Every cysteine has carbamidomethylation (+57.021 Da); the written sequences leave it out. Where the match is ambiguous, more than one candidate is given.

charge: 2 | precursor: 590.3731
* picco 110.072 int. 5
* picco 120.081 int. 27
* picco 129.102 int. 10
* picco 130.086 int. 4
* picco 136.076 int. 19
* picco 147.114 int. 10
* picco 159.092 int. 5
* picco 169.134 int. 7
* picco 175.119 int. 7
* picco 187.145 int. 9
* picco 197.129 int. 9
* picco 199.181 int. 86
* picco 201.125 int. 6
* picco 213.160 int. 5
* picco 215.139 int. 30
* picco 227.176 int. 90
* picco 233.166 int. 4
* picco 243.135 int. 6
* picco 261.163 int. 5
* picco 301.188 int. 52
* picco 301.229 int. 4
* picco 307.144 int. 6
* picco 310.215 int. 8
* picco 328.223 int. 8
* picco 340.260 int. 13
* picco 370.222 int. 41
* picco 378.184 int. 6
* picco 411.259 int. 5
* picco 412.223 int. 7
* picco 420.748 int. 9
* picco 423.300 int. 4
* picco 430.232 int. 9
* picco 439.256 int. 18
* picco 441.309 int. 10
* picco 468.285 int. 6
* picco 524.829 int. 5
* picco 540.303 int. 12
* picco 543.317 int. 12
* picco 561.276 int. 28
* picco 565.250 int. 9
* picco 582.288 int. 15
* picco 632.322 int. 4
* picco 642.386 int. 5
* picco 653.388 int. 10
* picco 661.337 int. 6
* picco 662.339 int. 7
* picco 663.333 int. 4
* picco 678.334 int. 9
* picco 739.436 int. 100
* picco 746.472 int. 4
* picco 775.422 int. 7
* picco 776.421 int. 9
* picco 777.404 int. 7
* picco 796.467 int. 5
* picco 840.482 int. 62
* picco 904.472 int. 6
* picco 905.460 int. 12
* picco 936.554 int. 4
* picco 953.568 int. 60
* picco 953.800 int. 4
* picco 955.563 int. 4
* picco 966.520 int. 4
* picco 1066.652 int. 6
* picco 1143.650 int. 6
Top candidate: LLITPVLEPGK
Conf.: firm, 99%
PTMs: none | Calculated mass: 1178.7275 Da | Share of listed intensity explained: 72% | Protein: Lysosomal alpha-glucosidase (Gaa, P70699) | Protein positions: 750-760 | Protein's organism: Mus musculus | Peptide ends: one end was not made by the enzyme | Residues the ladder does not order: P9-G10
Fragment assignments:
m/z 129.102: y1-18
m/z 130.086: y1-17
m/z 147.114: y1
m/z 169.134: internal-PV-28
m/z 187.145: internal-IT-28
m/z 197.129: internal-PV
m/z 199.181: a2
m/z 213.160: internal-VL
m/z 215.139: internal-IT
m/z 227.176: b2
m/z 243.135: internal-LE
m/z 301.188: y3
m/z 310.215: internal-PVL
m/z 328.223: internal-LIT
m/z 340.260: b3
m/z 370.222: y7^2
m/z 411.259: internal-ITPV
m/z 412.223: y4-18
m/z 420.748: y8^2
m/z 423.300: b4-18
m/z 430.232: y4
m/z 439.256: internal-PVLE
m/z 441.309: b4
m/z 468.285: y9-18^2
m/z 524.829: y10-18^2
m/z 543.317: y5
m/z 642.386: y6
m/z 739.436: y7
m/z 840.482: y8
m/z 953.568: y9
m/z 1066.652: y10

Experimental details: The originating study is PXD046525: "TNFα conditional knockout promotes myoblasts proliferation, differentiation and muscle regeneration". The material is from Mus musculus. Sample conditions: material: primary myoblasts; genotype: floxed control (Tnf flox); time: 2 days differentiation; extract: cytoplasmic protein fraction. The proteins had been digested by trypsin. Precursors were fragmented using HCD; instrument: Orbitrap Exploris 480.